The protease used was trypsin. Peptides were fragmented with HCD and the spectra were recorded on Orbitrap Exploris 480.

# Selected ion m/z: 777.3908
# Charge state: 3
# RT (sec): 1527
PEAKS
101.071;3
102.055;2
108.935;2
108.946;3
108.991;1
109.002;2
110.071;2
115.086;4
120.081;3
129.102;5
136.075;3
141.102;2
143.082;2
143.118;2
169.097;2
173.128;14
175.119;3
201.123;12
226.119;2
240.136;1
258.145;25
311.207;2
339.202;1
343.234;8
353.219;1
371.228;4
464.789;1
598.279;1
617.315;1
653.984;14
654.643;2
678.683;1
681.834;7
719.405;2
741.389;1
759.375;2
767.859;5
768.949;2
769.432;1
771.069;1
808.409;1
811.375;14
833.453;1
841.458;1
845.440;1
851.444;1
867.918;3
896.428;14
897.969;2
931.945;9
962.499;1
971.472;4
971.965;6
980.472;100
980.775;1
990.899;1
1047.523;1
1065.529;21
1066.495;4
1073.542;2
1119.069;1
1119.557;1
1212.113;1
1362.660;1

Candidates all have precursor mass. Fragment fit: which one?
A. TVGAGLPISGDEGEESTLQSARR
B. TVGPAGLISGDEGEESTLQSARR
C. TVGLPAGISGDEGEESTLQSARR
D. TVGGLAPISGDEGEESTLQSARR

Candidate C: TVGLPAGISGDEGEESTLQSARR. Matching the b and y ions to the spectrum gives 10 for A, 10 for B, 14 for C and 10 for D.

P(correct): 99%
Peak identities: y19++ 980.472 | b3 258.145 | y21++ 1065.529 | y15++ 811.375 | a2 173.128 | y17++ 896.428 | b2 201.123 | y18++ 931.945 | a4 343.234 | y12++ 681.834 | y19-NH3++ 971.965 | y14++ 767.859 | b4 371.228 | y19-H2O++ 971.472 | y16++ 867.918 | y1 175.119 | immonium Q 101.071 | immonium E 102.055 | internal PA 169.097 | internal PAG 226.119 | internal PA-CO 141.102 | internal GLPA 339.202 | y11++ 617.315 | b4-H2O 353.219 | y12 1362.660 | b3-H2O 240.136